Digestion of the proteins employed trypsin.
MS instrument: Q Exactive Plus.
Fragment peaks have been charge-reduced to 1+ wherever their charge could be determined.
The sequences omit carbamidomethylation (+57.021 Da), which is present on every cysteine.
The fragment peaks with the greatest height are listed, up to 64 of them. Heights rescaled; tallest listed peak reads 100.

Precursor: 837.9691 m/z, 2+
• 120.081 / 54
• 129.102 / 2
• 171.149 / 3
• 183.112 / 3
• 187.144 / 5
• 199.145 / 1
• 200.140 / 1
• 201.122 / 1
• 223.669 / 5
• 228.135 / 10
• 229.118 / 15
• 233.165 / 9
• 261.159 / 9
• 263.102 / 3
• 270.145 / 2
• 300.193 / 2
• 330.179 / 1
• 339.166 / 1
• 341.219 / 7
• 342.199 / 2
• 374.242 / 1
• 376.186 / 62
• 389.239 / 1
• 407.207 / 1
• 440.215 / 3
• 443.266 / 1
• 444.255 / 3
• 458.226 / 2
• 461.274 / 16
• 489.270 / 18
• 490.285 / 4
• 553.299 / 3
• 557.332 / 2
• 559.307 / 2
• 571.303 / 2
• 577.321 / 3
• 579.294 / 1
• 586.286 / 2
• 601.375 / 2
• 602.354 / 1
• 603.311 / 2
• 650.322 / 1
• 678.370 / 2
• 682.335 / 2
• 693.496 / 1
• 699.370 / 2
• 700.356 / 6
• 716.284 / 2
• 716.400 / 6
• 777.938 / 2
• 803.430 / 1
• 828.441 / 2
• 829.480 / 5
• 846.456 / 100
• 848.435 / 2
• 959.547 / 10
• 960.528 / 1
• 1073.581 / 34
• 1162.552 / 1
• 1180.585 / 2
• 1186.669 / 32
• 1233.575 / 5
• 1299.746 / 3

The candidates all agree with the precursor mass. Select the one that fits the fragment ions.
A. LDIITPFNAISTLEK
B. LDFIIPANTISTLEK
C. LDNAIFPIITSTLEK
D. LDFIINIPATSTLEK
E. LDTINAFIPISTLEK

Chosen: D (LDFIINIPATSTLEK).

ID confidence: 0.99
Ion assignments: 389.24 [y3] | 490.29 [y4] | 577.32 [y5] | 678.37 [y6] | 846.46 [y8] | 959.55 [y9] | 1073.58 [y10] | 1186.67 [y11] | 1299.75 [y12] | 229.12 [b2] | 376.19 [b3] | 489.27 [b4] | 602.35 [b5] | 716.40 [b6] | 829.48 [b7] | 129.10 [y1-H2O] | 559.31 [y5-H2O] | 828.44 [y8-H2O] | 699.37 [b6-NH3] | 201.12 [a2] | 461.27 [a4] | 200.14 [int(IN-CO)] | 228.14 [int(IN)] | 233.17 [int(FI-CO)] | 261.16 [int(FI)] | 263.10 [int(DF)] | 270.15 [int(PAT)] | 341.22 [int(IIN)] | 374.24 [int(FII)] | 458.23 [int(PATST)] | 120.08 [F immonium]